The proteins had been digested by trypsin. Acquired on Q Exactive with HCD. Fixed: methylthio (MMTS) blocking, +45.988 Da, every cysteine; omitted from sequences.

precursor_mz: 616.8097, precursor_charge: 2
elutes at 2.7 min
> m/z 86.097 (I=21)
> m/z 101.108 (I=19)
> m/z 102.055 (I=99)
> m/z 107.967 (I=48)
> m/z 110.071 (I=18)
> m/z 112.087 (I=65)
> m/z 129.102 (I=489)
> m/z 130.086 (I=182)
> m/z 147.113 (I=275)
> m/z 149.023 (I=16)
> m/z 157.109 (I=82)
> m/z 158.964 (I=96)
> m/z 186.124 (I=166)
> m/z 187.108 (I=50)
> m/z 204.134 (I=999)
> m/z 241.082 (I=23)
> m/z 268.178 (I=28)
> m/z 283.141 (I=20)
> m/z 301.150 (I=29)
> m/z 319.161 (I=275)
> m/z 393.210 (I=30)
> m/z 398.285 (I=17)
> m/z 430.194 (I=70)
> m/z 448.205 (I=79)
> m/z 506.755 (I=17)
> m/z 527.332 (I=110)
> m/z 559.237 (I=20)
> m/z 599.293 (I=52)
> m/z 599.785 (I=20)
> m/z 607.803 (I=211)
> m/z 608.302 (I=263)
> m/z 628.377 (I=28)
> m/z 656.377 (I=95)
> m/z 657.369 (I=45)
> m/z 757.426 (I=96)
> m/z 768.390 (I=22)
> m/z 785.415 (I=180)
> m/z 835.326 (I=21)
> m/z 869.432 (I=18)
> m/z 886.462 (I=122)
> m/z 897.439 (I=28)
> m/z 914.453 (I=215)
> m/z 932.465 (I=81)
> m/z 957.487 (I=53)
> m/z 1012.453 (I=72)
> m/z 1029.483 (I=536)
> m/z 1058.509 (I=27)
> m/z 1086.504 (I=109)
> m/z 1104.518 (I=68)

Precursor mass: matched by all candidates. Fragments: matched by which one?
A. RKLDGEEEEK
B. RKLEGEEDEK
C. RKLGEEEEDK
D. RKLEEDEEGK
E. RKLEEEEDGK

Candidate E, RKLEEEEDGK. Match counts for b and y ions: 4 for A, 5 for B, 4 for C, 8 for D and 13 for E.

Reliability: secure, 99%
Peak annotations: y2 at 204.134; b8 at 1029.483; y1-18 at 129.102; y3 at 319.161; y1 at 147.113; precursor-17^2+ at 608.302; b7 at 914.453; precursor-18^2+ at 607.803; y1-17 at 130.086; b6 at 785.415; y2-18 at 186.124; a7 at 886.462; b4 at 527.332; b9 at 1086.504; Imm-E at 102.055; b5 at 656.377; y4 at 448.205; b8-17 at 1012.453; y4-18 at 430.194; Imm-R-17 at 112.087; y2-17 at 187.108; b6^2+ at 393.210; y3-18 at 301.150; a5 at 628.377; b2-17 at 268.178; b7-17 at 897.439; y9-18 at 1058.509; b6-17 at 768.390; y7 at 835.326; Imm-L/I at 86.097; y5-18 at 559.237; Imm-K at 101.108; b3 at 398.285